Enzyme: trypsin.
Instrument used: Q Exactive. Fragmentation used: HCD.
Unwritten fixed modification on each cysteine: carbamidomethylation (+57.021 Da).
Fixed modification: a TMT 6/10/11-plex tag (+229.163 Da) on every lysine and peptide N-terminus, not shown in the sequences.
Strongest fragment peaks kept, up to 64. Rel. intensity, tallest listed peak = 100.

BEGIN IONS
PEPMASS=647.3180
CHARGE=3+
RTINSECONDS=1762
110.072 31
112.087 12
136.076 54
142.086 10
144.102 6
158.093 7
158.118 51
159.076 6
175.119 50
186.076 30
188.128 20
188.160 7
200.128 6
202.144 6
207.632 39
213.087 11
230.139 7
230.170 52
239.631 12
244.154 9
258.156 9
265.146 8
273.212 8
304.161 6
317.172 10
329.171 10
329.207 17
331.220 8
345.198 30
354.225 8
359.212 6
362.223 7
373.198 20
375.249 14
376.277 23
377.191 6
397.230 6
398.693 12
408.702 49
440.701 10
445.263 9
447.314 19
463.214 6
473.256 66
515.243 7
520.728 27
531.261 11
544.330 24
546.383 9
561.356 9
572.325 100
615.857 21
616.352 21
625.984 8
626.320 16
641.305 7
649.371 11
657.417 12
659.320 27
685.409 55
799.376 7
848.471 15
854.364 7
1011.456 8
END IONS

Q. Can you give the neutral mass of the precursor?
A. 1938.932 Da = 3 × (m/z − 1.00728).

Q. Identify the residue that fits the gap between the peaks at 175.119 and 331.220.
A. That is a gap of 156.101, so it matches arginine (R) (residue mass 156.101).

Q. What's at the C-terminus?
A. Residue: arginine (R).

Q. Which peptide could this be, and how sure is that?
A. DQVIYPDSAEDM[+15.9949]RR - 0.99

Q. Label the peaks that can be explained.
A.
Imm-R-NH3 112.09
Imm-Y 136.08
y1-NH3 158.09
y1 175.12
y3-CH4SO++ 207.63
intact tag 230.17
y3++ 239.63
y2 331.22
b1 345.20
y7-CH4SO++ 408.70
y7++ 440.70
a2 445.26
b2 473.26
a3 544.33
b3 572.33
parent-CH4SO+++ 625.98
parent-CH4SO+++ 13C 626.32
a4 657.42
b4 685.41
b5 848.47

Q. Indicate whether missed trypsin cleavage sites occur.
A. Yes, 1; the enzyme did not cut after R13.

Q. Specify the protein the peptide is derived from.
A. ATP-binding cassette sub-family D member 1 (Abcd1, P48410), residues 555 to 568.

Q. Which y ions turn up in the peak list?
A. y1, y2, y3 and y7.